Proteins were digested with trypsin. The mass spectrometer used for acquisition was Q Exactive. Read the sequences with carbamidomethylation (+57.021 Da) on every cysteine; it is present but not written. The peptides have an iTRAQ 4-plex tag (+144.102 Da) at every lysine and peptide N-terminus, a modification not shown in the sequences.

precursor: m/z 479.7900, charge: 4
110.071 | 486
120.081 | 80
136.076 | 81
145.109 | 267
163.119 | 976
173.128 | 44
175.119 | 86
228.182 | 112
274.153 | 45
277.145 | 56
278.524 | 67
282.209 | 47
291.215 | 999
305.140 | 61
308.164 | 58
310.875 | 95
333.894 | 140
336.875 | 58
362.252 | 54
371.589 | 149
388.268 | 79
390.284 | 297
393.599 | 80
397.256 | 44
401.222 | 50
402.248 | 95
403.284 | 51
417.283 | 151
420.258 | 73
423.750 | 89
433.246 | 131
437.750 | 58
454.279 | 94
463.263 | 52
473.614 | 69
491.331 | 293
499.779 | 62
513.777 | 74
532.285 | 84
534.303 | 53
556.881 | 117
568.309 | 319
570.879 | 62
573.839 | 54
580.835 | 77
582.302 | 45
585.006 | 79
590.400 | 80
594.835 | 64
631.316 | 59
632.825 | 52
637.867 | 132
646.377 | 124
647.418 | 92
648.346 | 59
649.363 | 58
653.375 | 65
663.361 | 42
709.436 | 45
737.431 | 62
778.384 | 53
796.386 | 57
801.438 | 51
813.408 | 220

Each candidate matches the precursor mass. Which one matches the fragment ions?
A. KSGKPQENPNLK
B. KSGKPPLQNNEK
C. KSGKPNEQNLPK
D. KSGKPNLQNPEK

Which one? B, KSGKPPLQNNEK.

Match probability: 0.99
Annotation: {"whole tag": 145.109, "b4+++": 278.524, "y1": 291.215, "b5+++": 310.875, "y2-H2O": 402.248, "b4++": 417.283, "y2": 420.258, "y3": 534.303, "b7++": 570.879, "y4-NH3": 631.316, "y4": 648.346}